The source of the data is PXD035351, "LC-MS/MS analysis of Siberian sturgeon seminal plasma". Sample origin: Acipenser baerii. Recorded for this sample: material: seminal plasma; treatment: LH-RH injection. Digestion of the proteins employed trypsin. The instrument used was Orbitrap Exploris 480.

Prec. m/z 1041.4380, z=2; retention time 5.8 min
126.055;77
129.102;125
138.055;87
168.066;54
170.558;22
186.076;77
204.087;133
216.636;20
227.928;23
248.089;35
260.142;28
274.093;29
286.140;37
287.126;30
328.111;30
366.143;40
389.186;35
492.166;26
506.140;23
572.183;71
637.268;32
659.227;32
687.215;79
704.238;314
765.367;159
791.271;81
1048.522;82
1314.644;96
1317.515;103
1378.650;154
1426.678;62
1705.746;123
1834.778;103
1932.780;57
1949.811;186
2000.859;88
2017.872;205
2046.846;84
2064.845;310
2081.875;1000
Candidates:
1) MKETM[Oxidation]KPSVENSPDDEDN 0.99
PTMs: oxidation on M5; Chemical formula: C82H132N22O37S2; Calculated mass: 2080.8565 Da; Precursor error: +2.4 ppm; Intensity explained: 64%; Bond coverage: 11 of 17; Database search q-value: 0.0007; Observed mass: 2080.861 Da; Termini: one end was not made by the enzyme
Fragment annotation:
126.055;77 <?>
129.102;125 <?>
138.055;87 <?>
168.066;54 <?>
170.558;22 <?>
186.076;77 <?>
204.087;133 <?>
216.636;20 <?>
227.928;23 <?>
248.089;35 <y2>
260.142;28 <b2>
274.093;29 <?>
286.140;37 <?>
287.126;30 <?>
328.111;30 <?>
366.143;40 <?>
389.186;35 <b3>
492.166;26 <y4>
506.140;23 <?>
572.183;71 <int. PDDED>
637.268;32 <b5>
659.227;32 <?>
687.215;79 <y6-NH3>
704.238;314 <y6>
765.367;159 <b6>
791.271;81 <y7>
1048.522;82 <b9>
1314.644;96 <b12-CH4SO>
1317.515;103 <y12>
1378.650;154 <b12>
1426.678;62 <?>
1705.746;123 <b15>
1834.778;103 <b16>
1932.780;57 <b17-NH3>
1949.811;186 <b17>
2000.859;88 <?>
2017.872;205 <?>
2046.846;84 <?>
2064.845;310 <?>
2081.875;1000 <precursor>